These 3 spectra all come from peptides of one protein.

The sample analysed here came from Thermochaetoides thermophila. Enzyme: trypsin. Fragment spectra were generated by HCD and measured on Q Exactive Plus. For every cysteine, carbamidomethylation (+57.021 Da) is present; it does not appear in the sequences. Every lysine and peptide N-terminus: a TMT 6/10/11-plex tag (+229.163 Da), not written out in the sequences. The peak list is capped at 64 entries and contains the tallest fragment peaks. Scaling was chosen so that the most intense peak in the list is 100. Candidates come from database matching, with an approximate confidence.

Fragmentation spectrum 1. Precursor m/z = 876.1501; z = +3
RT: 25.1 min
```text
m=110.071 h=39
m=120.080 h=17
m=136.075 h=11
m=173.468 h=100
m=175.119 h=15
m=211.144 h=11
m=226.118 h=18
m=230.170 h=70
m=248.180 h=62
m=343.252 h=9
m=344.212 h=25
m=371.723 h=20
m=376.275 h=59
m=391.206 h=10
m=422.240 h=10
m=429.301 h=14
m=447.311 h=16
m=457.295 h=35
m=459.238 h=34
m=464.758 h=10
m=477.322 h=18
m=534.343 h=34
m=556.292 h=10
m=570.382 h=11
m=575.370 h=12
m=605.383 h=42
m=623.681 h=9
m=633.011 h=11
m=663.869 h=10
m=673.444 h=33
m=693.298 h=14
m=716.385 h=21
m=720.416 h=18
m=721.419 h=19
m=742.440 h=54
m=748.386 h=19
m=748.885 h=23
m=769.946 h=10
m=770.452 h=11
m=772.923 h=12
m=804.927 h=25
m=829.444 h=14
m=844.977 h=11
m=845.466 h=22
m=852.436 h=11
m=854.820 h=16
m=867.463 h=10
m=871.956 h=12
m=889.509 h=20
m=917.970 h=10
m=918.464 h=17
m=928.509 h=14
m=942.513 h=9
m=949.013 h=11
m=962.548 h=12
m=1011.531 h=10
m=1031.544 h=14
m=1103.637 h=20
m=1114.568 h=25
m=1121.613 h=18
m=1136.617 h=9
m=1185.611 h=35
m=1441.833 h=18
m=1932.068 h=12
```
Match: NIPM[Oxidation]QVGEAPAGITLFHAGTK (0.99)
Fragment assignments: 376.275 y1 | 477.322 y2 | 534.343 y3 | 605.383 y4 | 742.440 y5 | 371.723 y5^2+ | 889.509 y6 | 1103.637 y8 | 1441.833 y12 | 721.419 y12^2+ | 344.212 b1 | 457.295 b2 | 829.444 b5 | 928.509 b6 | 1114.568 b8 | 1185.611 b9 | 1011.531 b17^2+ | 1121.613 b9-64 | 429.301 a2 | 854.820 prec-64^3+ | 226.118 internal PAG | 110.071 imm. H | 120.080 imm. F | 230.170 intact tag

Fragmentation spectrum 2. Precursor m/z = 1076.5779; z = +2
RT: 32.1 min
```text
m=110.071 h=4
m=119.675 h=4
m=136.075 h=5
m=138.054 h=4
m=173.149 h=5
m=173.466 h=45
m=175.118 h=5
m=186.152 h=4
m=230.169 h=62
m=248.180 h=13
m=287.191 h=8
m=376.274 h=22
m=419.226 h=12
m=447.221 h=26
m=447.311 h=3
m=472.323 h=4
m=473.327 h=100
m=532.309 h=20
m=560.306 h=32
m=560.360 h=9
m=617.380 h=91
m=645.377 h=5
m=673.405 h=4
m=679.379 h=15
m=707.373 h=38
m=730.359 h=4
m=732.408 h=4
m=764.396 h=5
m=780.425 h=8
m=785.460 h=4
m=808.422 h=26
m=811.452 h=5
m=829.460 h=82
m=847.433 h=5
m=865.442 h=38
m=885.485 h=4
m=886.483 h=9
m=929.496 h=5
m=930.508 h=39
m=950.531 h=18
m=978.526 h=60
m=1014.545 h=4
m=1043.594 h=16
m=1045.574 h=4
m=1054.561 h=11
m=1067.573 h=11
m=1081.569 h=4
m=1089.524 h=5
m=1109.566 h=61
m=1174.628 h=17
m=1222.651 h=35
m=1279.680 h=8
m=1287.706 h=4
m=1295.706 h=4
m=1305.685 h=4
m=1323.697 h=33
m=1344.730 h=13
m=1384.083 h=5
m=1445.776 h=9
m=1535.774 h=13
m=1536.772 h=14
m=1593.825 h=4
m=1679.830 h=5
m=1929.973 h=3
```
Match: GCLFTGLMITPDGSPK (0.99)
Fragment assignments: 376.274 y1 | 473.327 y2 | 560.360 y3 | 617.380 y4 | 732.408 y5 | 829.460 y6 | 930.508 y7 | 1043.594 y8 | 1174.628 y9 | 1287.706 y10 | 1344.730 y11 | 1445.776 y12 | 287.191 b1 | 447.221 b2 | 560.306 b3 | 707.373 b4 | 808.422 b5 | 865.442 b6 | 978.526 b7 | 1109.566 b8 | 1222.651 b9 | 1323.697 b10 | 1535.774 b12 | 1679.830 b14 | 811.452 y6-18 | 847.433 b6-18 | 1305.685 b10-18 | 419.226 a2 | 532.309 a3 | 679.379 a4 | 780.425 a5 | 950.531 a7 | 1081.569 a8 | 1295.706 a10 | 1067.573 prec-18^2+ | 230.169 intact tag | 1536.772 b12 isotope

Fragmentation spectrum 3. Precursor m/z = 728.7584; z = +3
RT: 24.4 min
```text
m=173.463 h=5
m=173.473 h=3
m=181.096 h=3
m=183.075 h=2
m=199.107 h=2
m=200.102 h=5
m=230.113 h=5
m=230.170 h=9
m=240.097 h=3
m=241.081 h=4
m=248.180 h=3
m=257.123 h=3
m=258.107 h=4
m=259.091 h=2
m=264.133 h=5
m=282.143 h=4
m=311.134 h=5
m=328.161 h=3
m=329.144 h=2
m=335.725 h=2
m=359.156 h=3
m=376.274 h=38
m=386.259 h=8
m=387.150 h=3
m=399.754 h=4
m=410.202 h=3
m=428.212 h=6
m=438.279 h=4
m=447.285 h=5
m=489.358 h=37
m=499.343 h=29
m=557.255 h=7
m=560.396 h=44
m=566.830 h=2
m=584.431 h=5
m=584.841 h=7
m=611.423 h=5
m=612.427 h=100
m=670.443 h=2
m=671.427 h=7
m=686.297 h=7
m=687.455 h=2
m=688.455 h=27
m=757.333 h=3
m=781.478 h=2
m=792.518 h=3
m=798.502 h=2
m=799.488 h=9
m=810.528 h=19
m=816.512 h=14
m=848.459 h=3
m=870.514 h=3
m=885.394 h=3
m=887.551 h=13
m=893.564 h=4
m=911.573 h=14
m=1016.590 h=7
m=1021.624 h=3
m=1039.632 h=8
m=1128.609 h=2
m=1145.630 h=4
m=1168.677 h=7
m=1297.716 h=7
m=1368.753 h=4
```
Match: GVIIPTTQEEAQQALK (0.99)
Fragment assignments: 376.274 y1 | 489.358 y2 | 560.396 y3 | 688.455 y4 | 816.512 y5 | 887.551 y6 | 1016.590 y7 | 1145.630 y8 | 386.259 b2 | 499.343 b3 | 612.427 b4 | 810.528 b6 | 911.573 b7 | 1039.632 b8 | 1168.677 b9 | 1297.716 b10 | 1368.753 b11 | 670.443 y4-18 | 671.427 y4-17 | 799.488 y5-17 | 870.514 y6-17 | 1128.609 y8-17 | 792.518 b6-18 | 893.564 b7-18 | 1021.624 b8-18 | 584.431 a4 | 181.096 internal PT-18 | 199.107 internal PT | 200.102 internal AQ | 230.113 internal TQ | 240.097 internal QE-18 | 241.081 internal EE-18 | 257.123 internal QQ | 258.107 internal QE | 259.091 internal EE | 311.134 internal EAQ-18 | 328.161 internal AQQ | 329.144 internal EAQ | 359.156 internal TQE | 387.150 internal QEE | 428.212 internal PTTQ | 557.255 internal PTTQE | 686.297 internal PTTQEE | 230.170 intact tag

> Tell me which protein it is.
Putative bifunctional purine biosynthetic protein (CTHT_0070180, G0SHI9, Chaetomium thermophilum).

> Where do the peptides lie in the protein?
GVIIPTTQEEAQQALK (157-172), GCLFTGLMITPDGSPK (271-286), NIPMQVGEAPAGITLFHAGTK (353-373).

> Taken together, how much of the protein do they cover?
Of the 786 residues in the protein, the peptides cover 53, or 7%.